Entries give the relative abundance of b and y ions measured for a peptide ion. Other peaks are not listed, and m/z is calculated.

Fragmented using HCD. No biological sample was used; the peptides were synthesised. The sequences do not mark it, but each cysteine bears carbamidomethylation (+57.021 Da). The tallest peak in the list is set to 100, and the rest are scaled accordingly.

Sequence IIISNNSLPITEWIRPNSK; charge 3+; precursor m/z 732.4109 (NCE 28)
147.113|1[y1]  227.175|75[b2]  340.259|8[b3]  427.292|3[b4]  445.241|8[y4]  565.801|3[y9^2]  601.342|12[y5]  622.343|2[y10^2]  670.870|45[y11^2]  714.426|5[y6]
727.412|16[y12^2]  742.409|1[b7]  770.928|18[y13^2]  827.949|15[y14^2]  855.493|1[b8]  884.971|20[y15^2]  900.505|10[y7]  928.487|82[y16^2]  985.029|100[y17^2]  1029.548|5[y8]
1041.571|7[y18^2]  1130.595|11[y9]  1243.679|3[y10]  1340.732|57[y11]  1453.816|3[y12]  1540.848|2[y13]

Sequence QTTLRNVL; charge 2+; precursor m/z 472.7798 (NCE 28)
132.102|45[y1]  230.114|17[b2]  231.170|9[y2]  357.698|8[b6^2]  407.233|24[b7^2]  501.314|36[y4]  600.346|3[b5]  614.398|29[y5]  714.389|10[b6]  715.446|100[y6]
813.458|6[b7]  816.494|27[y7]

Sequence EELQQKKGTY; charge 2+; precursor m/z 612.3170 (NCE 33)
182.081|35[y1]  259.092|100[b2]  283.129|18[y2]  340.150|4[y3]  362.703|1[y6^2]  372.177|16[b3]  426.732|13[y7^2]  442.745|2[b7^2]  468.245|46[y4]  471.256|5[b8^2]
483.274|81[y8^2]  500.235|8[b4]  521.780|34[b9^2]  547.796|23[y9^2]  596.340|53[y5]  628.294|5[b5]  724.399|42[y6]  852.457|31[y7]  884.484|8[b7]  941.505|8[b8]
965.541|27[y8]  1042.553|3[b9]

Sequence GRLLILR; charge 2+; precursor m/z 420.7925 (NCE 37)
175.119|100[y1]  214.130|14[b2]  288.203|34[y2]  327.214|7[b3]  401.287|48[y3]  440.298|16[b4]  514.371|30[y4]  553.382|24[b5]  627.455|18[y5]  666.466|12[b6]